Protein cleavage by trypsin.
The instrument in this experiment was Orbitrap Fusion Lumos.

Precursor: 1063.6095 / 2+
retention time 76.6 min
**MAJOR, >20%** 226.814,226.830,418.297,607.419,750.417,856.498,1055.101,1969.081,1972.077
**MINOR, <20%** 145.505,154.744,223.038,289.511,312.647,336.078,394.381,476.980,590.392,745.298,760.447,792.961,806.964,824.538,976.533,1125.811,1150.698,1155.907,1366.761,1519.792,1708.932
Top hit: (tmtpro)-LLNDTDMAIIDK(tmtpro)R (90%)
Mods: a TMTpro tag on the N-terminus and a TMTpro tag on K12
Formula: C80[13C]14H162N20[15N]4O28S
Calculated mass: 2125.2062 Da
Bonds covered: 4 of 12
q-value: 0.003
Residues whose order the peaks leave open: L2-D4, T5-D6, M7-D11, K12-R13
Ion assignments: 607.419 y(2), 1150.698 y(7), 1366.761 y(9), 1708.932 y(12), 418.297 b(1), 760.447 b(4), 976.533 b(6), 1519.792 b(11), 590.392 y(2)-NH3, 1055.101 p-NH3(2+)